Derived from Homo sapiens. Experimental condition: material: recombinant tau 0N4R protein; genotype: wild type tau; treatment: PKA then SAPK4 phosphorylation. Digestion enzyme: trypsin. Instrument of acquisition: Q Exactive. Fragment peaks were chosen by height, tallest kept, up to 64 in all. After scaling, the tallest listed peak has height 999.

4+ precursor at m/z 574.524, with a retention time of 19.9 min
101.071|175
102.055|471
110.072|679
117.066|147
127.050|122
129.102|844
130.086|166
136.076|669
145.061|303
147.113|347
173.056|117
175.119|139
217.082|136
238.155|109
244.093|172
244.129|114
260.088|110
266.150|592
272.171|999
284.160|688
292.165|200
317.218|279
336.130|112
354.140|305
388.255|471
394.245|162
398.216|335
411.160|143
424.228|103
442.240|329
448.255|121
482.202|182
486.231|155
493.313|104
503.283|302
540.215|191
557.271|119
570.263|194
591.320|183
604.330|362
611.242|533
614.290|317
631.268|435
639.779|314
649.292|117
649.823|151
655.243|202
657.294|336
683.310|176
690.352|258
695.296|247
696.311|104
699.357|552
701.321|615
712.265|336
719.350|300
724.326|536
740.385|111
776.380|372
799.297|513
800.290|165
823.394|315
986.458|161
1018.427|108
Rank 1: TDHGAEIVYKSPVVSGDTS(ph)PR
P(correct): 0.80
Other possibilities: TDHGAEIVYKSPVVSGDT(ph)SPR 0.20
The site of the modification is ambiguous.
Protein: Microtubule-associated protein tau (MAPT, P10636); Protein positions: 703-723; Species: Homo sapiens; Precursor neutral mass: 2294.067 Da
Assignments for the leading candidate: 175.12 [y(1)], 272.17 [y(2)], 540.22 [y(4)], 655.24 [y(5)], 712.27 [y(6)], 799.30 [y(7)], 217.08 [b(2)], 354.14 [b(3)], 411.16 [b(4)], 482.20 [b(5)], 611.24 [b(6)], 724.33 [b(7)], 823.39 [b(8)], 986.46 [b(9)], 649.82 [b(12)++], 699.36 [b(13)++], 442.24 [y(4)-H3PO4], 557.27 [y(5)-H3PO4], 614.29 [y(6)-H3PO4], 701.32 [y(7)-H3PO4], 336.13 [b(3)-H2O], 690.35 [b(13)-H2O++], 570.26 [prec-NH3++++], 117.07 [int SG-CO], 127.05 [int SG-H2O], 145.06 [int SG], 173.06 [int GD], 260.09 [int SGD], 266.15 [int SPV-H2O], 284.16 [int SPV], 292.17 [int YK], 102.06 [Imm-E], 110.07 [Imm-H], 136.08 [Imm-Y]
Probable second peptide in the scan: KDQGGYTMHQDQEGDTDAGLK, charge 4, m/z 574.25; its peaks: 147.11 [y(1)], 244.13 [b(2)], 317.22 [y(3)], 388.26 [y(4)], 486.23 [b(5)], 503.28 [y(5)], 604.33 [y(6)], 649.29 [b(6)], 776.38 [y(8)]